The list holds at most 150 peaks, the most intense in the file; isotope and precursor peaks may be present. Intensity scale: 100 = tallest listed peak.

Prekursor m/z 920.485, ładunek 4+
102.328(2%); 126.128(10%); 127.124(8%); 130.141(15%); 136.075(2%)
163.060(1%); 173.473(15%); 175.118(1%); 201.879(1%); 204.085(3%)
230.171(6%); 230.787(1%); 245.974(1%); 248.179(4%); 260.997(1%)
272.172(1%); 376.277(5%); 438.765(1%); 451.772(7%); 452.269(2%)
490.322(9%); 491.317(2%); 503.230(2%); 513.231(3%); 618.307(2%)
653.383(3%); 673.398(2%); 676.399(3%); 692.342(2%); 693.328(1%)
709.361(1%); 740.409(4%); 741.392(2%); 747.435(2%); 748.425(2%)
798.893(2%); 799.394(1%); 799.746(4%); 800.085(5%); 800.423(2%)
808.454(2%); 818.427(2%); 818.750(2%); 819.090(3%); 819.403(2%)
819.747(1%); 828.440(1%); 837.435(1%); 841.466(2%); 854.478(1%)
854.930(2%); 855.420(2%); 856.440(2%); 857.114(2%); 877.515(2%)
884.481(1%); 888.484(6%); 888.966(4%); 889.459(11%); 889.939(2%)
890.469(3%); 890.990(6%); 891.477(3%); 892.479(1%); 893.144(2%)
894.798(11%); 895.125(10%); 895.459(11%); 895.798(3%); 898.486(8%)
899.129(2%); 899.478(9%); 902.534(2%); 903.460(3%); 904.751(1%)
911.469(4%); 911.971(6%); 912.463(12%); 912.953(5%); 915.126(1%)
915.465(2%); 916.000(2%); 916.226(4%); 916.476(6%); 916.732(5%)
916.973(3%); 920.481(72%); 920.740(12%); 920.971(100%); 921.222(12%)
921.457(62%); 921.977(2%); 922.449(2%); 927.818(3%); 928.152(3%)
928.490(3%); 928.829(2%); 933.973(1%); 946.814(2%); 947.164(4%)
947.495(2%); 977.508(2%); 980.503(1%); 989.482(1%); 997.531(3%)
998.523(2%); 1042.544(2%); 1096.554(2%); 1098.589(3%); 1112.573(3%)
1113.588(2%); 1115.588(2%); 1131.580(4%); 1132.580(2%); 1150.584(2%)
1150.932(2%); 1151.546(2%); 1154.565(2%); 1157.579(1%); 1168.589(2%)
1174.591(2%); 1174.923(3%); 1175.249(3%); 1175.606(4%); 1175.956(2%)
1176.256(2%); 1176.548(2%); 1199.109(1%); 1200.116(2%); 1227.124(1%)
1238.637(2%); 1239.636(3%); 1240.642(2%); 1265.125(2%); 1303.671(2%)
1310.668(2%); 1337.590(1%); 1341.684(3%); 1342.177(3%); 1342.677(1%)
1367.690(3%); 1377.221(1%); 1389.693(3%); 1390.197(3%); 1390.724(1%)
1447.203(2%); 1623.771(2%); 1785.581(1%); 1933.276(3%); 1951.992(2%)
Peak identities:
ion	m/z
y1	376.277
y2	490.322
y3	653.383
y4	740.409
y5	841.466
y6	898.486
y8	1112.573
b4	902.534
b4(2+)	451.772
b9(2+)	741.392
b10(2+)	798.893
b11(2+)	977.508
b15(2+)	1199.109
b15(3+)	799.746
b16(3+)	818.750
b17(3+)	856.440
b18(2+)	1341.684
b18(3+)	894.798
b19(3+)	927.818
b20(3+)	946.814
b21(3+)	980.503
y14-NH3(2+)	854.930
parent-NH3(4+)	916.226
parent(4+)	920.481
Y immonium	136.075
cleaved tag	230.171
reporter	126.128
reporter	127.124
reporter	130.141
b10(2+) isotope	799.394
b15(3+) isotope	800.085
b15(3+) 2nd isotope	800.423
b16(3+) isotope	819.090
b18(3+) isotope	895.125
b18(3+) 2nd isotope	895.459
b18(3+) 3rd isotope	895.798
parent-NH3(4+) isotope	916.476
parent-NH3(4+) 2nd isotope	916.732
parent(4+) isotope	920.740
b19(3+) isotope	928.152
b19(3+) 2nd isotope	928.490
b19(3+) 3rd isotope	928.829
b18(2+) isotope	1342.177
b18(2+) 2nd isotope	1342.677
Ranked matches: {"(tmt)-AK(tmt)EN(deam)ATYEDDK(tmt)LQSDGLDVGTSYNK(tmt)": 0.95}
Modifications: a TMT 6/10/11-plex tag on the N-terminus, a TMT 6/10/11-plex tag on K2, deamidation on N4, a TMT 6/10/11-plex tag on K11 and a TMT 6/10/11-plex tag on K25
Calculated monoisotopic mass: 3677.9084 Da
Bond coverage: 14 of 24
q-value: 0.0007
Protein: Uncharacterized protein (CHLRE_10g456600v5, A0A2K3DBL0)
Position in protein: 28-52
Organism: Chlamydomonas reinhardtii
Measured neutral mass: 3677.911 Da

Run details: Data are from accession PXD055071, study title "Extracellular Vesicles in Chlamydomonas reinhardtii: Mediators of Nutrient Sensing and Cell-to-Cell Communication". Species sampled: Chlamydomonas reinhardtii. The sample: material: extracellular vesicles from culture medium. The digesting enzyme was trypsin. Instrument = Orbitrap Fusion; fragmentation = HCD.